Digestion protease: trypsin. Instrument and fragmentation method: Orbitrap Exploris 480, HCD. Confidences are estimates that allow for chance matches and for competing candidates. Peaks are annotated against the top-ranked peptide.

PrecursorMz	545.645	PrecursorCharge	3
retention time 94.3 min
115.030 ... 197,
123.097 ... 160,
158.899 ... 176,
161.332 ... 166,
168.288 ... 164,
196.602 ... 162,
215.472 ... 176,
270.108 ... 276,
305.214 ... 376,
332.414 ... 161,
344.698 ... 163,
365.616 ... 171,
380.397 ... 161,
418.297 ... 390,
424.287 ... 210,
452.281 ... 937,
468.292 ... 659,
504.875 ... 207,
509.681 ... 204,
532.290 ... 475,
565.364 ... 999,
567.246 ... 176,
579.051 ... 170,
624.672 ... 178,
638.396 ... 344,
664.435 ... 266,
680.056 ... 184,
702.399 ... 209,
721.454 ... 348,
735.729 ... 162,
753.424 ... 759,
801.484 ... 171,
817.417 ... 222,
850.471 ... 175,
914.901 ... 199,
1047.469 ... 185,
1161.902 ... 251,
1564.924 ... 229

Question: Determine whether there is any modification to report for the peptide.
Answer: Yes. What should be reported: a TMTpro tag on the N-terminus and oxidation on M11.

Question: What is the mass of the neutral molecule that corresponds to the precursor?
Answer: 1633.913 Da, obtained as 3 × (m/z − 1.00728).

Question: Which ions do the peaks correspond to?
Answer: 532.290: y4, 702.399: y6, 817.417: y7, 452.281: b1, 565.364: b2, 664.435: b3, 721.454: b4, 468.292: y4-64, 638.396: y6-64, 753.424: y7-64, 850.471: y8-64, 424.287: a1, 270.108: internal GPD, 305.214: intact tag

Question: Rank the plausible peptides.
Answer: [+304.2071]-FLVGPDGIPIM[+15.9949]R (99%)